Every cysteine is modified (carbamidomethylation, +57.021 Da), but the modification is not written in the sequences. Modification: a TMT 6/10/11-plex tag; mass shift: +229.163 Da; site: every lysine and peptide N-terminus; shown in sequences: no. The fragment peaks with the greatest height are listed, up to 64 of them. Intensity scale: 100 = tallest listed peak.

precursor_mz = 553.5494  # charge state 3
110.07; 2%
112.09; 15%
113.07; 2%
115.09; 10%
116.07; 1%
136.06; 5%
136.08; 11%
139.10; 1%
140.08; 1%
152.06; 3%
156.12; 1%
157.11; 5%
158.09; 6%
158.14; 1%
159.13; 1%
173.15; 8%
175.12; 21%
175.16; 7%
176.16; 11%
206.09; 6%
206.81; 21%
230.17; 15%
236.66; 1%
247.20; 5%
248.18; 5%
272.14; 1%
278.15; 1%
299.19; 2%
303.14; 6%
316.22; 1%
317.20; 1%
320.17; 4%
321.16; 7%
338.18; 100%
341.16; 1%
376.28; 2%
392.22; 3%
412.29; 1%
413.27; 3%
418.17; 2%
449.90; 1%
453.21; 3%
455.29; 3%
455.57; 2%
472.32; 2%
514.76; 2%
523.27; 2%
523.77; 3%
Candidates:
* S[+79.9663]RS[+79.9663]YS[+79.9663]RDYR [low, 50%]
* S[+79.9663]RSY[+79.9663]S[+79.9663]RDYR [very low, 20%]
* S[+79.9663]RS[+79.9663]Y[+79.9663]SRDYR [very low, 15%]
* SRS[+79.9663]Y[+79.9663]S[+79.9663]RDYR [very low, 10%]
Protein's organism: Homo sapiens
Precursor neutral mass: 1657.626 Da
Ions assigned (top candidate):
175.12: y1
338.18: y2
453.21: y3
157.11: y1-18
158.09: y1-17
320.17: y2-18
321.16: y2-17
455.29: b2-98
272.14: RD internal
112.09: Imm-R-17
136.08: Imm-Y
230.17: whole tag

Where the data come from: The sample under study is from Homo sapiens. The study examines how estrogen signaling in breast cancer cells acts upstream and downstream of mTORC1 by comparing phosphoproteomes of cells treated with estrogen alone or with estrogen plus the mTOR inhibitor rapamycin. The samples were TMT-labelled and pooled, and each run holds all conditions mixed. Experimental condition: strain: MCF-7; material: cells; mixed conditions: estrogen; estrogen plus rapamycin. MS instrument: Q Exactive.